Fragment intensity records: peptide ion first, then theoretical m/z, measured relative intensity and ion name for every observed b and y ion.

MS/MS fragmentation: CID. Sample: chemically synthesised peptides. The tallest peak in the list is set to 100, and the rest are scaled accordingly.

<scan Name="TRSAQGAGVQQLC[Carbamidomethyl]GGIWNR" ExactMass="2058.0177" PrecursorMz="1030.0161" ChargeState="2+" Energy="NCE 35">
<peaks>
  <ion mz="956.49" intensity="100" label="b10"/>
  <ion mz="702.37" intensity="74" label="y6"/>
  <ion mz="975.48" intensity="74" label="y8"/>
  <ion mz="1387.69" intensity="63" label="y12"/>
  <ion mz="862.40" intensity="59" label="y7"/>
  <ion mz="1231.60" intensity="56" label="y10"/>
  <ion mz="1515.75" intensity="56" label="y14"/>
  <ion mz="1197.63" intensity="52" label="b12"/>
  <ion mz="1584.79" intensity="48" label="b16"/>
  <ion mz="828.43" intensity="37" label="b9"/>
  <ion mz="1103.54" intensity="33" label="y9"/>
  <ion mz="1884.91" intensity="33" label="b18"/>
  <ion mz="979.49" intensity="30" label="y18 2+"/>
  <ion mz="1330.67" intensity="30" label="y11"/>
  <ion mz="1084.55" intensity="26" label="b11"/>
  <ion mz="1458.73" intensity="26" label="y13"/>
  <ion mz="1801.88" intensity="26" label="y17"/>
  <ion mz="475.24" intensity="22" label="y3"/>
  <ion mz="645.35" intensity="22" label="y5"/>
  <ion mz="1357.66" intensity="22" label="b13"/>
  <ion mz="544.28" intensity="19" label="b5"/>
  <ion mz="672.34" intensity="19" label="b7"/>
  <ion mz="1414.69" intensity="19" label="b14"/>
  <ion mz="1471.71" intensity="19" label="b15"/>
  <ion mz="416.23" intensity="11" label="b4"/>
  <ion mz="729.36" intensity="11" label="b8"/>
  <ion mz="942.96" intensity="11" label="b18 2+"/>
  <ion mz="1770.87" intensity="11" label="b17"/>
  <ion mz="414.72" intensity="7" label="b9 2+"/>
  <ion mz="588.33" intensity="7" label="y4"/>
  <ion mz="601.31" intensity="7" label="b6"/>
  <ion mz="616.30" intensity="7" label="y10 2+"/>
  <ion mz="665.84" intensity="7" label="y11 2+"/>
  <ion mz="758.38" intensity="7" label="y14 2+"/>
  <ion mz="792.90" intensity="7" label="b16 2+"/>
  <ion mz="822.41" intensity="7" label="y15 2+"/>
  <ion mz="1643.81" intensity="7" label="y15"/>
  <ion mz="1714.84" intensity="7" label="y16"/>
  <ion mz="694.35" intensity="4" label="y12 2+"/>
</peaks>
</scan>

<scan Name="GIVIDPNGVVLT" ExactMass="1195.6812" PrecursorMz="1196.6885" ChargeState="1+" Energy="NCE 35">
<peaks>
  <ion mz="1077.63" intensity="100" label="b11"/>
  <ion mz="964.55" intensity="71" label="b10"/>
  <ion mz="865.48" intensity="57" label="b9"/>
  <ion mz="699.40" intensity="37" label="y7"/>
  <ion mz="814.43" intensity="15" label="y8"/>
  <ion mz="927.51" intensity="5" label="y9"/>
  <ion mz="1026.58" intensity="5" label="y10"/>
  <ion mz="766.41" intensity="4" label="b8"/>
  <ion mz="709.39" intensity="2" label="b7"/>
  <ion mz="498.29" intensity="1" label="b5"/>
</peaks>
</scan>

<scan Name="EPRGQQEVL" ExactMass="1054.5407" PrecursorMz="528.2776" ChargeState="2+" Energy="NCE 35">
<peaks>
  <ion mz="462.73" intensity="100" label="b8 2+"/>
  <ion mz="463.76" intensity="28" label="y8 2+"/>
  <ion mz="413.20" intensity="16" label="b7 2+"/>
  <ion mz="231.17" intensity="14" label="y2"/>
  <ion mz="825.38" intensity="13" label="b7"/>
  <ion mz="440.23" intensity="11" label="b4"/>
  <ion mz="696.34" intensity="5" label="b6"/>
  <ion mz="488.27" intensity="4" label="y4"/>
  <ion mz="924.45" intensity="4" label="b8"/>
  <ion mz="284.65" intensity="2" label="b5 2+"/>
  <ion mz="360.21" intensity="2" label="y3"/>
  <ion mz="568.28" intensity="2" label="b5"/>
  <ion mz="348.67" intensity="1" label="b6 2+"/>
</peaks>
</scan>

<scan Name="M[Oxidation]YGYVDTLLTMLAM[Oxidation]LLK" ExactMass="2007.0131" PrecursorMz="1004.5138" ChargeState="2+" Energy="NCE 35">
<peaks>
  <ion mz="1378.77" intensity="100" label="y12"/>
  <ion mz="936.53" intensity="90" label="y8"/>
  <ion mz="1049.61" intensity="85" label="y9"/>
  <ion mz="1477.84" intensity="58" label="y13"/>
  <ion mz="835.48" intensity="40" label="y7"/>
  <ion mz="745.29" intensity="38" label="b6"/>
  <ion mz="1263.74" intensity="36" label="y11"/>
  <ion mz="704.44" intensity="35" label="y6"/>
  <ion mz="959.42" intensity="35" label="b8"/>
  <ion mz="1162.69" intensity="32" label="y10"/>
  <ion mz="591.35" intensity="30" label="y5"/>
  <ion mz="630.26" intensity="27" label="b5"/>
  <ion mz="1072.50" intensity="27" label="b9"/>
  <ion mz="531.19" intensity="24" label="b4"/>
  <ion mz="520.32" intensity="21" label="y4"/>
  <ion mz="368.13" intensity="18" label="b3"/>
  <ion mz="1697.92" intensity="18" label="y15"/>
  <ion mz="1173.55" intensity="13" label="b10"/>
  <ion mz="1417.67" intensity="13" label="b12"/>
  <ion mz="1488.71" intensity="13" label="b13"/>
  <ion mz="1640.90" intensity="12" label="y14"/>
  <ion mz="311.11" intensity="10" label="b2"/>
  <ion mz="846.33" intensity="10" label="b7"/>
  <ion mz="1304.59" intensity="9" label="b11"/>
  <ion mz="931.00" intensity="8" label="y16 2+"/>
  <ion mz="1861.91" intensity="8" label="b16"/>
  <ion mz="373.28" intensity="7" label="y3"/>
  <ion mz="1635.75" intensity="6" label="b14"/>
  <ion mz="632.37" intensity="5" label="y11 2+"/>
  <ion mz="689.89" intensity="5" label="y12 2+"/>
  <ion mz="1748.83" intensity="5" label="b15"/>
  <ion mz="849.46" intensity="4" label="y15 2+"/>
  <ion mz="525.31" intensity="2" label="y9 2+"/>
  <ion mz="581.85" intensity="2" label="y10 2+"/>
  <ion mz="739.42" intensity="2" label="y13 2+"/>
  <ion mz="820.95" intensity="2" label="y14 2+"/>
  <ion mz="1860.98" intensity="1" label="y16"/>
</peaks>
</scan>

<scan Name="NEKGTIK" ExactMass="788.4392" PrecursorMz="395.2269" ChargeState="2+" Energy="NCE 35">
<peaks>
  <ion mz="546.36" intensity="100" label="y5"/>
  <ion mz="418.27" intensity="59" label="y4"/>
  <ion mz="643.34" intensity="46" label="b6"/>
  <ion mz="147.11" intensity="28" label="y1"/>
  <ion mz="338.21" intensity="27" label="y6 2+"/>
  <ion mz="675.40" intensity="25" label="y6"/>
  <ion mz="244.09" intensity="21" label="b2"/>
  <ion mz="260.20" intensity="10" label="y2"/>
  <ion mz="530.26" intensity="10" label="b5"/>
  <ion mz="361.24" intensity="5" label="y3"/>
  <ion mz="273.68" intensity="4" label="y5 2+"/>
  <ion mz="265.63" intensity="2" label="b5 2+"/>
  <ion mz="322.17" intensity="2" label="b6 2+"/>
  <ion mz="429.21" intensity="2" label="b4"/>
  <ion mz="209.64" intensity="1" label="y4 2+"/>
</peaks>
</scan>

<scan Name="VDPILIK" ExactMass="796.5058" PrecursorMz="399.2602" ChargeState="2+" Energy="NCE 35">
<peaks>
  <ion mz="583.42" intensity="100" label="y5"/>
  <ion mz="215.10" intensity="47" label="b2"/>
  <ion mz="292.21" intensity="39" label="y5 2+"/>
  <ion mz="698.44" intensity="4" label="y6"/>
  <ion mz="651.41" intensity="1" label="b6"/>
</peaks>
</scan>

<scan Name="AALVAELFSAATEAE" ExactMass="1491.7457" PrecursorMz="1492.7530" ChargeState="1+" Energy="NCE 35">
<peaks>
  <ion mz="1345.70" intensity="100" label="b14"/>
  <ion mz="1044.57" intensity="63" label="b11"/>
  <ion mz="973.54" intensity="50" label="b10"/>
  <ion mz="1274.66" intensity="46" label="b13"/>
  <ion mz="1145.62" intensity="22" label="b12"/>
  <ion mz="815.47" intensity="15" label="b8"/>
  <ion mz="902.50" intensity="11" label="b9"/>
  <ion mz="668.40" intensity="6" label="b7"/>
  <ion mz="1067.49" intensity="5" label="y10"/>
  <ion mz="825.36" intensity="4" label="y8"/>
  <ion mz="938.45" intensity="4" label="y9"/>
  <ion mz="1350.68" intensity="2" label="y13"/>
  <ion mz="1421.72" intensity="2" label="y14"/>
  <ion mz="1237.59" intensity="1" label="y12"/>
</peaks>
</scan>

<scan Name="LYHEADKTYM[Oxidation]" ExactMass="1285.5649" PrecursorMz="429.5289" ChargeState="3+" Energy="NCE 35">
<peaks>
  <ion mz="587.25" intensity="100" label="y9 2+"/>
  <ion mz="505.72" intensity="32" label="y8 2+"/>
  <ion mz="561.27" intensity="27" label="b9 2+"/>
  <ion mz="166.05" intensity="25" label="y1"/>
  <ion mz="365.16" intensity="25" label="b6 2+"/>
  <ion mz="414.21" intensity="13" label="b3"/>
  <ion mz="673.29" intensity="13" label="y5"/>
  <ion mz="372.67" intensity="10" label="y6 2+"/>
  <ion mz="558.26" intensity="8" label="y4"/>
  <ion mz="744.32" intensity="8" label="y6"/>
  <ion mz="277.15" intensity="7" label="b2"/>
  <ion mz="479.74" intensity="7" label="b8 2+"/>
  <ion mz="272.13" intensity="5" label="b4 2+"/>
  <ion mz="307.65" intensity="5" label="b5 2+"/>
  <ion mz="329.12" intensity="5" label="y2"/>
  <ion mz="543.26" intensity="5" label="b4"/>
  <ion mz="614.29" intensity="5" label="b5"/>
  <ion mz="873.37" intensity="5" label="y7"/>
  <ion mz="337.15" intensity="3" label="y5 2+"/>
  <ion mz="729.32" intensity="3" label="b6"/>
  <ion mz="437.19" intensity="2" label="y7 2+"/>
</peaks>
</scan>

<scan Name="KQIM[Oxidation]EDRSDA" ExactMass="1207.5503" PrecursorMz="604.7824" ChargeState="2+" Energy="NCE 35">
<peaks>
  <ion mz="560.26" intensity="100" label="b9 2+"/>
  <ion mz="952.40" intensity="58" label="y8"/>
  <ion mz="1080.46" intensity="58" label="y9"/>
  <ion mz="448.22" intensity="54" label="y4"/>
  <ion mz="563.24" intensity="31" label="y5"/>
  <ion mz="502.75" intensity="19" label="b8 2+"/>
  <ion mz="761.35" intensity="19" label="b6"/>
  <ion mz="692.28" intensity="15" label="y6"/>
  <ion mz="839.32" intensity="15" label="y7"/>
  <ion mz="370.24" intensity="12" label="b3"/>
  <ion mz="459.23" intensity="12" label="b7 2+"/>
  <ion mz="540.73" intensity="12" label="y9 2+"/>
  <ion mz="646.32" intensity="12" label="b5"/>
  <ion mz="257.16" intensity="8" label="b2"/>
  <ion mz="292.11" intensity="4" label="y3"/>
</peaks>
</scan>

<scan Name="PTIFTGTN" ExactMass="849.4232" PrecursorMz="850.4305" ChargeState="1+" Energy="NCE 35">
<peaks>
  <ion mz="718.38" intensity="100" label="b7"/>
  <ion mz="539.25" intensity="96" label="y5"/>
  <ion mz="459.26" intensity="88" label="b4"/>
  <ion mz="560.31" intensity="71" label="b5"/>
  <ion mz="617.33" intensity="62" label="b6"/>
  <ion mz="652.33" intensity="62" label="y6"/>
  <ion mz="392.18" intensity="29" label="y4"/>
  <ion mz="312.19" intensity="8" label="b3"/>
  <ion mz="753.38" intensity="8" label="y7"/>
</peaks>
</scan>

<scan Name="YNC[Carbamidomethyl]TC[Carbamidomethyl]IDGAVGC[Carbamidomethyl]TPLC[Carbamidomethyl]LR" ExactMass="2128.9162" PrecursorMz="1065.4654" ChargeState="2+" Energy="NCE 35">
<peaks>
  <ion mz="976.47" intensity="100" label="y8"/>
  <ion mz="658.37" intensity="45" label="y5"/>
  <ion mz="1075.54" intensity="37" label="y9"/>
  <ion mz="1203.60" intensity="33" label="y11"/>
  <ion mz="1318.62" intensity="28" label="y12"/>
  <ion mz="759.42" intensity="26" label="y6"/>
  <ion mz="927.33" intensity="22" label="b7"/>
  <ion mz="1154.46" intensity="22" label="b10"/>
  <ion mz="1472.56" intensity="14" label="b13"/>
  <ion mz="919.45" intensity="11" label="y7"/>
  <ion mz="1055.39" intensity="10" label="b9"/>
  <ion mz="1371.51" intensity="10" label="b12"/>
  <ion mz="448.23" intensity="8" label="y3"/>
  <ion mz="659.82" intensity="8" label="y12 2+"/>
  <ion mz="1146.58" intensity="8" label="y10"/>
  <ion mz="1431.71" intensity="7" label="y13"/>
  <ion mz="1591.74" intensity="6" label="y14"/>
  <ion mz="1211.48" intensity="5" label="b11"/>
  <ion mz="1682.70" intensity="5" label="b15"/>
  <ion mz="812.31" intensity="4" label="b6"/>
  <ion mz="1692.79" intensity="4" label="y15"/>
  <ion mz="573.79" intensity="3" label="y10 2+"/>
  <ion mz="699.22" intensity="3" label="b5"/>
  <ion mz="983.93" intensity="3" label="y17 2+"/>
  <ion mz="984.35" intensity="3" label="b8"/>
  <ion mz="1955.81" intensity="3" label="b17"/>
  <ion mz="438.14" intensity="2" label="b3"/>
  <ion mz="539.19" intensity="2" label="b4"/>
  <ion mz="716.36" intensity="2" label="y13 2+"/>
  <ion mz="796.37" intensity="2" label="y14 2+"/>
  <ion mz="561.32" intensity="1" label="y4"/>
  <ion mz="1842.73" intensity="1" label="b16"/>
</peaks>
</scan>

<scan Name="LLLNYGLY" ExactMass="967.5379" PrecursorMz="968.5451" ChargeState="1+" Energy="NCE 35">
<peaks>
  <ion mz="787.47" intensity="100" label="b7"/>
  <ion mz="742.38" intensity="53" label="y6"/>
  <ion mz="674.39" intensity="41" label="b6"/>
  <ion mz="629.29" intensity="35" label="y5"/>
  <ion mz="617.37" intensity="27" label="b5"/>
  <ion mz="515.25" intensity="10" label="y4"/>
  <ion mz="454.30" intensity="6" label="b4"/>
  <ion mz="352.19" intensity="4" label="y3"/>
  <ion mz="340.26" intensity="2" label="b3"/>
</peaks>
</scan>

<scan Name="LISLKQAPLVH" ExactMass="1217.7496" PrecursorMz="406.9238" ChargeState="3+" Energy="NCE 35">
<peaks>
  <ion mz="496.80" intensity="100" label="y9 2+"/>
  <ion mz="227.18" intensity="13" label="b2"/>
  <ion mz="465.28" intensity="10" label="y4"/>
  <ion mz="553.34" intensity="9" label="y10 2+"/>
  <ion mz="233.14" intensity="5" label="y4 2+"/>
  <ion mz="377.74" intensity="5" label="b7 2+"/>
  <ion mz="156.08" intensity="3" label="y1"/>
  <ion mz="396.74" intensity="3" label="y7 2+"/>
  <ion mz="453.28" intensity="2" label="y8 2+"/>
  <ion mz="332.69" intensity="1" label="y6 2+"/>
  <ion mz="536.32" intensity="1" label="y5"/>
</peaks>
</scan>

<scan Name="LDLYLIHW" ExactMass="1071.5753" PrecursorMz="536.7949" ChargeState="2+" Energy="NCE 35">
<peaks>
  <ion mz="844.47" intensity="100" label="y6"/>
  <ion mz="731.39" intensity="88" label="y5"/>
  <ion mz="568.32" intensity="84" label="y4"/>
  <ion mz="229.12" intensity="49" label="b2"/>
  <ion mz="342.20" intensity="48" label="b3"/>
  <ion mz="455.24" intensity="41" label="y3"/>
  <ion mz="868.49" intensity="40" label="b7"/>
  <ion mz="422.74" intensity="32" label="y6 2+"/>
  <ion mz="505.27" intensity="30" label="b4"/>
  <ion mz="205.10" intensity="28" label="y1"/>
  <ion mz="618.35" intensity="24" label="b5"/>
  <ion mz="434.75" intensity="11" label="b7 2+"/>
  <ion mz="959.50" intensity="9" label="y7"/>
  <ion mz="480.25" intensity="4" label="y7 2+"/>
</peaks>
</scan>